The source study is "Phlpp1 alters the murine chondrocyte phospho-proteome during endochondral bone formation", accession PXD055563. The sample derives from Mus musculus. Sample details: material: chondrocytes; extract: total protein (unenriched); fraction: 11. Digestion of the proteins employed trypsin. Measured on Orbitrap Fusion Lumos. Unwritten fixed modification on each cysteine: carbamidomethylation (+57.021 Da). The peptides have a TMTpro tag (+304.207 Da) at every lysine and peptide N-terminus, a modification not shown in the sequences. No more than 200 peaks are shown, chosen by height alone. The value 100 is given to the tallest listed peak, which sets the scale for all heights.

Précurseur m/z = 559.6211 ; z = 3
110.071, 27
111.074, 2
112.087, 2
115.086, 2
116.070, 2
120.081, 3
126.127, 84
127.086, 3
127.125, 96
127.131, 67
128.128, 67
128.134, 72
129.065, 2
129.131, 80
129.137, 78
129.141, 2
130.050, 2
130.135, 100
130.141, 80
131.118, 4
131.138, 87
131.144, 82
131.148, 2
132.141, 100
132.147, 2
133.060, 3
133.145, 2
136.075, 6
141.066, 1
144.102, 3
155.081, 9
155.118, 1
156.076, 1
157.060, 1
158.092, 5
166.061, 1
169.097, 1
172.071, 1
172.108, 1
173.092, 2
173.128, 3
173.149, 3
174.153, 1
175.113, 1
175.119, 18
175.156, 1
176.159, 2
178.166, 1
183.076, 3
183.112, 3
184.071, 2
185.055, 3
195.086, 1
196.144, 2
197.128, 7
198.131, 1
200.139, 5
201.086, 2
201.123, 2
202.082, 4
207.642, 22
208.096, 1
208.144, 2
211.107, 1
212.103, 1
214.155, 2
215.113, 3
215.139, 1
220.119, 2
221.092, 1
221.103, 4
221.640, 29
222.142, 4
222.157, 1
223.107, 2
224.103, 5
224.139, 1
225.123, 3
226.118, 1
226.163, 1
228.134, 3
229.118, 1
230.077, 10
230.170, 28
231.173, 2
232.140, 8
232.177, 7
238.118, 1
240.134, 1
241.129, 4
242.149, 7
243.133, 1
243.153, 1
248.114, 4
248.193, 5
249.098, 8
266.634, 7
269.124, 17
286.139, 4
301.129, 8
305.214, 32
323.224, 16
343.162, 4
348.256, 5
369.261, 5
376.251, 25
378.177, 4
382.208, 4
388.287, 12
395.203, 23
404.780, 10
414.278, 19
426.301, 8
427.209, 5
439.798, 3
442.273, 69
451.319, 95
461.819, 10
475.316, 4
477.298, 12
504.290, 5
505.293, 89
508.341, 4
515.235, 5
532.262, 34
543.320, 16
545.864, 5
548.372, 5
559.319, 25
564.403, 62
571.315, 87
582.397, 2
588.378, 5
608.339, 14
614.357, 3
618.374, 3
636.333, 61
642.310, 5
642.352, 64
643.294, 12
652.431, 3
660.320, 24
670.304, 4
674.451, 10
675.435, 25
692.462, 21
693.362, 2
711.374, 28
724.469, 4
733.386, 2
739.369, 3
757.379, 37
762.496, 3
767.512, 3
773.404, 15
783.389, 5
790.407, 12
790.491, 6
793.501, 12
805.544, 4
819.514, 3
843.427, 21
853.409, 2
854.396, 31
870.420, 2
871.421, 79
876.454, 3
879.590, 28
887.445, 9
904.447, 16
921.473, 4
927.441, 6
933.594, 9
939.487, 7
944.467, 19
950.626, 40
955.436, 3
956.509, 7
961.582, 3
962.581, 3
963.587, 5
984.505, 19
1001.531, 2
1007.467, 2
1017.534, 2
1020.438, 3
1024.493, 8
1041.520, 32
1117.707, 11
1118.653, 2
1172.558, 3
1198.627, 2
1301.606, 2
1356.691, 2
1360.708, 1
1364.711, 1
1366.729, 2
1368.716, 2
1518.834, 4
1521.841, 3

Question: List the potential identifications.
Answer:
#1 AEMPGNLQHYGR	99%

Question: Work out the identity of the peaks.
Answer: 175.119: y(1) | 232.140: y(2) | 395.203: y(3) | 532.262: y(4) | 266.634: y(4)^2 | 660.320: y(5) | 773.404: y(6) | 887.445: y(7) | 944.467: y(8) | 1041.520: y(9) | 1172.558: y(10) | 1301.606: y(11) | 376.251: b(1) | 505.293: b(2) | 636.333: b(3) | 733.386: b(4) | 790.407: b(5) | 904.447: b(6) | 1017.534: b(7) | 158.092: y(1)-NH3 | 215.113: y(2)-NH3 | 378.177: y(3)-NH3 | 515.235: y(4)-NH3 | 643.294: y(5)-NH3 | 870.420: y(7)-NH3 | 927.441: y(8)-NH3 | 1024.493: y(9)-NH3 | 348.256: a(1) | 477.298: a(2) | 608.339: a(3) | 876.454: a(6) | 269.124: internal PGN | 382.208: internal PGNL | 110.071: immonium H | 112.087: immonium R-NH3 | 136.075: immonium Y | 305.214: whole tag | 126.127: reporter | 127.125: reporter | 127.131: reporter | 128.128: reporter | 128.134: reporter | 129.131: reporter | 129.137: reporter | 129.141: reporter | 130.135: reporter | 130.141: reporter | 131.138: reporter | 131.144: reporter | 131.148: reporter | 132.141: reporter | 132.147: reporter | 133.145: reporter | 111.074: immonium H+i

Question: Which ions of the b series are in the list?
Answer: b1, b2, b3, b4, b5, b6 and b7.

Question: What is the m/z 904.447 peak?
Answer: Identity of m/z 904.447: b(6) - the first 6 residues (AEMPGN), charge 1+.

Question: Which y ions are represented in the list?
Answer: y1, y2, y3, y4, y5, y6, y7, y8, y9, y10 and y11.

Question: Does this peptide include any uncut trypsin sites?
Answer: No missed cleavages.